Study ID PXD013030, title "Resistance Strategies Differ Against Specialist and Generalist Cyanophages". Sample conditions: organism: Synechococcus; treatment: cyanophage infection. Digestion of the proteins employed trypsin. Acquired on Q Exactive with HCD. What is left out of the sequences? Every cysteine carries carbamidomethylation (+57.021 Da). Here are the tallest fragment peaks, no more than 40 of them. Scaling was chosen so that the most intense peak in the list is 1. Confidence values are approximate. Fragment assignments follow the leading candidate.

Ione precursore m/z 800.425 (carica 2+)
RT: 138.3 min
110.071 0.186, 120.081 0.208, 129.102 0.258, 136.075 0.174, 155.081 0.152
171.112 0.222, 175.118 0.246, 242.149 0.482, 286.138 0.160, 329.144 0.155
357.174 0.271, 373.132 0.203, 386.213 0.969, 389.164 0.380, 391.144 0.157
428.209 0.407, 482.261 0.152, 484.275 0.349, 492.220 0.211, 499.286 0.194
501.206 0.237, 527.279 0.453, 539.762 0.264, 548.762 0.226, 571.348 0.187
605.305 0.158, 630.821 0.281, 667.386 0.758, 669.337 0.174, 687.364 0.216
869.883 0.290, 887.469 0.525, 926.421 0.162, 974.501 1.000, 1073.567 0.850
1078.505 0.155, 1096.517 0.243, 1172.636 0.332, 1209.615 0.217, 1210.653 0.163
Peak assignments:
175.118	y1 +R
386.213	y3 +PN
667.386	y6 +PAI
887.469	y8 +GY
974.501	y9 +S
1073.567	y10 +V
1172.636	y11 +V
171.112	b2 +VA
242.149	b3 +A
428.209	b5 +GE
527.279	b6 +V
499.286	a6
286.138	internal GEV
329.144	internal AAGE
357.174	internal AGEV
136.075	imm. Y
Assignment: VAAGEVVSGYPAIPNR
Match probability: 99%
Calculated monoisotopic mass: 1598.8417 Da | Matched intensity: 58% | Backbone bonds with an ion: 9 of 15 | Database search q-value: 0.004 | Peptide ends: one end was not made by the enzyme